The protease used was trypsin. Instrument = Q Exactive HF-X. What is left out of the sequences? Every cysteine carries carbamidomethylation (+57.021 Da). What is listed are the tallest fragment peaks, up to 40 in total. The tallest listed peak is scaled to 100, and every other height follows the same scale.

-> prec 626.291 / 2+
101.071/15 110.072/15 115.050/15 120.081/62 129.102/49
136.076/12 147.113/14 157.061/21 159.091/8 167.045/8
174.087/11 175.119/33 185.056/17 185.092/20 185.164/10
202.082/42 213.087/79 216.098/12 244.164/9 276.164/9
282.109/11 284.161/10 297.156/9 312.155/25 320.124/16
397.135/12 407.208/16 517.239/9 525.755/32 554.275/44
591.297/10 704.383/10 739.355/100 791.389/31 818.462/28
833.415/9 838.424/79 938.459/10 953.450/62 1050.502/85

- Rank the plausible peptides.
  #1 SNPDVNAFMTR (confidence 0.99)

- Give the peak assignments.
  120.08: immonium F
174.09: a2
175.12: y1
185.06: b2-NH3
185.09: int PD-CO
202.08: b2
213.09: int PD
276.16: y2
282.11: b3-NH3
312.16: int PDV
397.14: b4-NH3
407.21: y3
517.24: y9-NH3++
525.76: y9++
554.28: y4
739.36: y6
838.42: y7
953.45: y8
1050.50: y9

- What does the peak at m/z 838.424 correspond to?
  That's y7 at m/z 838.424, in other words the last 7 residues (VNAFMTR), charge 1+.

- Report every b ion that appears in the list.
  b2.

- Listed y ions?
  y1, y2, y3, y4, y6, y7, y8 and y9.

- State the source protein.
  Beta-hexosaminidase (DPMN_038219, A0A9D4MGN2, Dreissena polymorpha), residues 364 to 374 (not unique: other genes encoding it, 1).